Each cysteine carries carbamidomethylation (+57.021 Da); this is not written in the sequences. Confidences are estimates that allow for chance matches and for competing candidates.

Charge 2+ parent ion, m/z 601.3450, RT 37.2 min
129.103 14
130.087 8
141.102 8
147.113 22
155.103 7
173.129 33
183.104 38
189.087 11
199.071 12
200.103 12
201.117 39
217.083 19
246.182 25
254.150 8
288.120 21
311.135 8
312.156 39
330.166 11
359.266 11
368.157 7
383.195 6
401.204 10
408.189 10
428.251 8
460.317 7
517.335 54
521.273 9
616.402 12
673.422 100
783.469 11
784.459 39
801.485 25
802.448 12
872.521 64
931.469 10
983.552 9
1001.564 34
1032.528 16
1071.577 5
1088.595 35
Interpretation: LSEAQGVGTIVK (confident, 99%)
Modified residues: none; Matched intensity: 79%; Bond coverage: 11 of 11; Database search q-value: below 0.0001; Taxon: Brucella abortus; Order not shown by the fragments: none
Peak labels:
129.103 14 y1-H2O
130.087 8 y1-NH3
141.102 8 n/a
147.113 22 y1
155.103 7 n/a
173.129 33 a2
183.104 38 n/a
189.087 11 int SE-CO
199.071 12 int SE-H2O
200.103 12 int AQ
201.117 39 n/a
217.083 19 int SE
246.182 25 y2
254.150 8 n/a
288.120 21 int SEA
311.135 8 n/a
312.156 39 b3-H2O
330.166 11 b3
359.266 11 y3
368.157 7 n/a
383.195 6 b4-H2O
401.204 10 b4
408.189 10 n/a
428.251 8 y9-NH3(2+)
460.317 7 y4
517.335 54 y5
521.273 9 n/a
616.402 12 y6
673.422 100 y7
783.469 11 y8-H2O
784.459 39 y8-NH3
801.485 25 y8
802.448 12 n/a
872.521 64 y9
931.469 10 n/a
983.552 9 y10-H2O
1001.564 34 y10
1032.528 16 n/a
1071.577 5 y11-NH3
1088.595 35 y11

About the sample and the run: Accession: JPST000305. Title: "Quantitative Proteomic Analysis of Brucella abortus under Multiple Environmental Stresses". The material is from Brucella abortus. Sample details: strain: 104-M; material: cells. Proteins were cut into peptides with trypsin. Measurements were performed with Q Exactive as the instrument.